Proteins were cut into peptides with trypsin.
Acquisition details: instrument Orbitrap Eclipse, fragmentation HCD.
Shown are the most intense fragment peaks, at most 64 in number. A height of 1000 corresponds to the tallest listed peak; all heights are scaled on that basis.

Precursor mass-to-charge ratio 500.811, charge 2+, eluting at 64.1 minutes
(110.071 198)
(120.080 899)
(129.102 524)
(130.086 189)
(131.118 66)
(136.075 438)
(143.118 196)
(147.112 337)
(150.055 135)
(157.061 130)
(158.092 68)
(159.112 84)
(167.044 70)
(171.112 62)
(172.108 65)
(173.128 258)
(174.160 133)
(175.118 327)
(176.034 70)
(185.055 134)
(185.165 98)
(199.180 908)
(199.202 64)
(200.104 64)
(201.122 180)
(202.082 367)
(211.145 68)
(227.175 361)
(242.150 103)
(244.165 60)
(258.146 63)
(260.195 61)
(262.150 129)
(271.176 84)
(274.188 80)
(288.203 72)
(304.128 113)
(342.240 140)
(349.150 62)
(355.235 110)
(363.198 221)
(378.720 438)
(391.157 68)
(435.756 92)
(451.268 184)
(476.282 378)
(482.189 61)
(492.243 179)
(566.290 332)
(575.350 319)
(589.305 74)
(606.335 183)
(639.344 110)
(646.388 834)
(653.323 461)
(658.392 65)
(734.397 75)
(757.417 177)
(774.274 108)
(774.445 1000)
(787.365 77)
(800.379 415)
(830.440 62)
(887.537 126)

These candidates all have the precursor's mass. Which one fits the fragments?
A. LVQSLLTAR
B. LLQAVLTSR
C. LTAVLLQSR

B. The matched b and y ions number 2 for A, 10 for B and 3 for C.

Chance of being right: 0.99
Marked peaks: y7 774.445, a2 199.180, y6 646.388, y7-H2O++ 378.720, y4 476.282, b2 227.175, y1 175.118, y5 575.350, y3 363.198, AV-CO internal 143.118, y7-NH3 757.417, y2 262.150, y8 887.537, b3 355.235, LQ internal 242.150, y8-NH3++ 435.756, y1-NH3 158.092, QA-CO internal 172.108, QA internal 200.104, AV internal 171.112